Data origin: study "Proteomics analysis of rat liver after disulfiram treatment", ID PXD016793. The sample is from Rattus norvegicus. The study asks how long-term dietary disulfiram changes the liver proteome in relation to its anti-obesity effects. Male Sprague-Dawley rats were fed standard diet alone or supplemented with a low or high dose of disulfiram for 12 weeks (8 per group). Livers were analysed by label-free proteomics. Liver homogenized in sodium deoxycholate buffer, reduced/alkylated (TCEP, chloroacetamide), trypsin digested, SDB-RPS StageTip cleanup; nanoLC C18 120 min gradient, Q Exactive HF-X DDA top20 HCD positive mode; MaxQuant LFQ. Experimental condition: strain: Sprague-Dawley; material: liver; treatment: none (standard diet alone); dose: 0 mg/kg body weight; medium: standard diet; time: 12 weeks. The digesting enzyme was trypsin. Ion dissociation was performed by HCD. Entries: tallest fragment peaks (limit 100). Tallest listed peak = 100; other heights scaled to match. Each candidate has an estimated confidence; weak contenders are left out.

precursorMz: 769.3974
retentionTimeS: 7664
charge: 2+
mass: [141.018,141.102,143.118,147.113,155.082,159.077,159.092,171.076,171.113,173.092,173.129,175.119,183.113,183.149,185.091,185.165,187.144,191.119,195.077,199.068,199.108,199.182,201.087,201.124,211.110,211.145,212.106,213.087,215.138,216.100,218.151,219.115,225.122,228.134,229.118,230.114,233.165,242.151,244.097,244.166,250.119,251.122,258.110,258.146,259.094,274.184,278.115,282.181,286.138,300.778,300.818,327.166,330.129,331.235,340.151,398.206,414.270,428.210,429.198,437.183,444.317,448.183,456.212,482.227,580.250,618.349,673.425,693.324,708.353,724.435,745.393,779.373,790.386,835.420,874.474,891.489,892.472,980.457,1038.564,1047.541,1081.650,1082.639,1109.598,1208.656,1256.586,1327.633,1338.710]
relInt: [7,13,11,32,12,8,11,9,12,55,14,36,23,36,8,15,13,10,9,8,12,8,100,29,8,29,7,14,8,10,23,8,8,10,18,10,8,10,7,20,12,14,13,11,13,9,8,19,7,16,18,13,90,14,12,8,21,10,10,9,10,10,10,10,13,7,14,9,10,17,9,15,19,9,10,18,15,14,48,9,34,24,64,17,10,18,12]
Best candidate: AEEVAFW[Dioxidation]TQLLAK
Certainty: 0.90
Other possibilities: -
Mods: dioxidation on W7
Molecular formula: C71H108N16O22
Calculated mass: 1536.7824 Da
Mass error: -1.4 ppm
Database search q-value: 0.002
Precursor neutral mass: 1536.780 Da
Peak labels: {"147.113": "y1+", "159.092": "imm. W", "173.092": "a2+", "201.087": "b2+", "201.124": "y2-NH3+", "218.151": "y2+", "330.129": "b3+", "331.235": "y3+", "429.198": "b4+", "437.183": "AFW[Dioxidation] internal", "444.317": "y4+", "448.183": "W[Dioxidation]TQ internal", "482.227": "b5-H2O+", "673.425": "y6+", "874.474": "y7-NH3+", "891.489": "y7+", "1038.564": "y8+", "1109.598": "y9+", "1208.656": "y10+"}